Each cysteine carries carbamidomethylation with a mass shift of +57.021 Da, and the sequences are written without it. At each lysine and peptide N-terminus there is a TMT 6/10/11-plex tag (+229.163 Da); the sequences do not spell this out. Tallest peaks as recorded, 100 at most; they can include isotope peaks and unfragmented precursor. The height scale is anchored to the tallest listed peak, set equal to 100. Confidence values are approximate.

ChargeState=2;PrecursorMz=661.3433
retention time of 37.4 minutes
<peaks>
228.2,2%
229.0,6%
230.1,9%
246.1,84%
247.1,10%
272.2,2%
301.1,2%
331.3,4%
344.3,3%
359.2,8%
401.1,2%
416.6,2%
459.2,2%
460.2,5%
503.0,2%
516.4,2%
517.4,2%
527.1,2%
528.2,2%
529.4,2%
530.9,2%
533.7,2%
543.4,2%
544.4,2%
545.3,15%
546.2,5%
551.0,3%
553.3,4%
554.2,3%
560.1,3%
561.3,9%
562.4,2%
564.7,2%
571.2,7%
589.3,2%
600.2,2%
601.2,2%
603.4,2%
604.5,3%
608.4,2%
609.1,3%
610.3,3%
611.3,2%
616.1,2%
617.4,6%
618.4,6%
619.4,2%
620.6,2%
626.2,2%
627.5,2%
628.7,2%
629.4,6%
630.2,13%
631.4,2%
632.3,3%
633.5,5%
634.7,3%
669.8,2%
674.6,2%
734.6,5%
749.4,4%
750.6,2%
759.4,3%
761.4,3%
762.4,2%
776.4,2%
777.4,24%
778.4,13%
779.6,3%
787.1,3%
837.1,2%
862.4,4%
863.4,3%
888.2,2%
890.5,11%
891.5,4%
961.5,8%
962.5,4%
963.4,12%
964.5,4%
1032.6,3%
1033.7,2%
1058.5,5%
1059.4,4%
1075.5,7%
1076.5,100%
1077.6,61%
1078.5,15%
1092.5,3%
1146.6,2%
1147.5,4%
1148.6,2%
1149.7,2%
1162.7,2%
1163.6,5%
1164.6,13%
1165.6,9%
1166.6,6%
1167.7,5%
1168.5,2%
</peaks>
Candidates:
1. ETTSELADAR (high, 99%)
Modifications: only the fixed ones | Theoretical neutral mass: 1320.6724 Da | Precursor error: -0.3 ppm | Protein match: V-type proton ATPase subunit a (PECAL_4P08830, A0A8J2SIW2) | Protein's organism: Pelagomonas calceolata | Neutral mass: 1320.672 Da | Residues whose order the peaks leave open: S4-E5
Identified fragments:
ion	m/z
b8	1076.5
y2	246.1
b8 isotope	1077.6
b5	777.4
y5	545.3
b5 isotope	778.4
b4-H2O	630.2
y9	963.4
b6	890.5
b3	561.3
b1	359.2
b7	961.5
y5 isotope	546.2
b2	460.2
b8-H2O	1058.5
b7 isotope	962.5
b9	1147.5
a5	749.4
a1	331.3
y9 isotope	964.5
b6 isotope	891.5
y8	862.4
y7	761.4
b5-H2O	759.4
b3 isotope	562.4
b3-H2O	543.4
b9 isotope	1148.6
b4-H2O isotope	631.4
y7 isotope	762.4

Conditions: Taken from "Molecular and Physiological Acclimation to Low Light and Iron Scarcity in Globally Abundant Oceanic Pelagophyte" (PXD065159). Sample species: Pelagomonas calceolata. Sample conditions: strain: CCMP1756; material: cells; medium: Aquil synthetic seawater; mixed conditions: iron replete, deplete and resupply at high and low light, day and night, plus pooled reference; fraction: 4. For digestion, trypsin was used. Instrument: LTQ Orbitrap Velos; fragmentation: CID. Fragment masses are of low resolution, good to about 0.5 m/z.